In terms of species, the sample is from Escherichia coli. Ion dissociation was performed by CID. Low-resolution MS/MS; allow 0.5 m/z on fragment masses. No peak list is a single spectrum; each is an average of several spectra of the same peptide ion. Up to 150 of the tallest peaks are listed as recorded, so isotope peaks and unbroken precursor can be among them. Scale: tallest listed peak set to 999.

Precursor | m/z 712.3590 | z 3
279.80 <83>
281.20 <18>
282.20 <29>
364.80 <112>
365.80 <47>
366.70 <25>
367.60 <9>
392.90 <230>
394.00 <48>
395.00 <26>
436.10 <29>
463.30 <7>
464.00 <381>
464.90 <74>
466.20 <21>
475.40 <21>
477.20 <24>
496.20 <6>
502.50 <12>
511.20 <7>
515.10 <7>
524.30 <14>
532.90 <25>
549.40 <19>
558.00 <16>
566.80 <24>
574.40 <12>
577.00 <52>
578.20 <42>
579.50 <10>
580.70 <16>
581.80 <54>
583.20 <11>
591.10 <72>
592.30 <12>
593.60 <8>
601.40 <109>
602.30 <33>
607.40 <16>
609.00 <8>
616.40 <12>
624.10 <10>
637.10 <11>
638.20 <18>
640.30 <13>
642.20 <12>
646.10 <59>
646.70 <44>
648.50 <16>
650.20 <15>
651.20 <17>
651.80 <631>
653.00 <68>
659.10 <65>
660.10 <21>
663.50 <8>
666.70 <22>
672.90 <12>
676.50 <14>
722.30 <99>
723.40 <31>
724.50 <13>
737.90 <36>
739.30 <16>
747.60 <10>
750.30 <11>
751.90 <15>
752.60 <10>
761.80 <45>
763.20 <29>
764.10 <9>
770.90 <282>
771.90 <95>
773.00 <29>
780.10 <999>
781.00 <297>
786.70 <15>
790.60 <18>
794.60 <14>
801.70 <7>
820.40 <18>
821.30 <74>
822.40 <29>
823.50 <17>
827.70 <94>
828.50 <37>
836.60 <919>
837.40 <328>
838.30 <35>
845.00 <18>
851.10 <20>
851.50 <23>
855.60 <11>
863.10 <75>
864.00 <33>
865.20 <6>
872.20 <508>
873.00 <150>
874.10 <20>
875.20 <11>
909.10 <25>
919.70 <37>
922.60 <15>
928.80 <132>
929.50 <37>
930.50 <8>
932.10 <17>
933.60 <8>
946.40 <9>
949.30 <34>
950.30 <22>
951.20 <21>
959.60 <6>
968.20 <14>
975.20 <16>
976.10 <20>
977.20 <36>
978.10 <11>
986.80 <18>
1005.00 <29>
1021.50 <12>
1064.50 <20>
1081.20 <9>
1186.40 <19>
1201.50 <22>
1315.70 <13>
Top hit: E(-18.01)APLAIELDHDKVMNMQAK (prob. 0.99)
Chemical formula: C92H151N25O29S2 | Theoretical neutral mass: 2134.0551 Da | Explained intensity: 62% | From protein: Large ribosomal subunit protein bL25 (rplY, P68919) | Position in protein: 35-53 | Residues whose order the peaks leave open: E1-A2, E7-D9, N15-K19
Annotated peaks: 279.80 is b3; 392.90 is b4; 394.00 is b4 iso1; 464.00 is b5; 464.90 is b5 iso1; 577.00 is b6; 591.10 is y5; 601.40 is y10++; 651.80 is y17+++; 722.30 is y6; 723.40 is y6 iso1; 770.90 is y13-H2O++; 780.10 is y13++; 821.30 is y7; 822.40 is y7 iso1; 827.70 is y14-NH3++ or y14-H2O++; 836.60 is y14++; 872.20 is y15++; 928.80 is y16++; 949.30 is y8; 950.30 is y8 iso1; 1064.50 is y9; 1201.50 is y10